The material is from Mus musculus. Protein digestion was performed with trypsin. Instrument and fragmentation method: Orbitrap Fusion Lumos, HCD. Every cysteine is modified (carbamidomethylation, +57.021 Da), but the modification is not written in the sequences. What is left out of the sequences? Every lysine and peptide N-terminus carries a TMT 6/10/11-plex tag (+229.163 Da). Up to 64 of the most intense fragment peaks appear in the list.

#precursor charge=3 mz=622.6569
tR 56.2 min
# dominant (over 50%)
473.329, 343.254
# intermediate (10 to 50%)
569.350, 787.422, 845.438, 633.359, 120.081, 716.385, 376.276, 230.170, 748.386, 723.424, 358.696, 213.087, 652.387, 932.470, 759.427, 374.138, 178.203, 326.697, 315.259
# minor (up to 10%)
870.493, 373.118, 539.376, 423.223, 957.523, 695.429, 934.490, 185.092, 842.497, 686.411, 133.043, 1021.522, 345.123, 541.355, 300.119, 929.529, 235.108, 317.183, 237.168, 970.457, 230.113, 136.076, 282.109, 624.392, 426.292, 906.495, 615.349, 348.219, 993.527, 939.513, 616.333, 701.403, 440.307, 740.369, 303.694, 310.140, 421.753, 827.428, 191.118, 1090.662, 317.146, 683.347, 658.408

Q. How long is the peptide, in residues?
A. 12 residues in total.

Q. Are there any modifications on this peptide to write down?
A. Yep: oxidation on M4.

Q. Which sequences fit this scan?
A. LPEM(+15.99)AFSPDCPK (confidence 99%)

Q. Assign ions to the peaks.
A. 120.08 is F immonium | 133.04 is C(cam) immonium | 185.09 is int SP | 213.09 is int PD | 230.17 is cleaved tag | 235.11 is int FS | 237.17 is y2²⁺ | 282.11 is int SPD-H2O | 300.12 is int SPD | 315.26 is a1 | 317.18 is y3²⁺ | 343.25 is b1 | 373.12 is int PDC | 374.14 is int PEM(+15.99) | 376.28 is y1 | 423.22 is y5²⁺ | 440.31 is b2 | 473.33 is y2 | 541.36 is a3 | 569.35 is b3 | 615.35 is y3-H2O | 616.33 is y3-NH3 | 633.36 is y3 | 652.39 is b4-CH4SO | 716.39 is b4 | 723.42 is b5-CH4SO | 748.39 is y4 | 759.43 is a5 | 787.42 is b5 | 827.43 is y5-H2O | 845.44 is y5 | 870.49 is b6-CH4SO | 906.50 is a6 | 932.47 is y6 | 934.49 is b6 | 957.52 is b7-CH4SO | 993.53 is a7 | 1021.52 is b7

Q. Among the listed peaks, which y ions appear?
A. y1, y2, y3, y4, y5 and y6.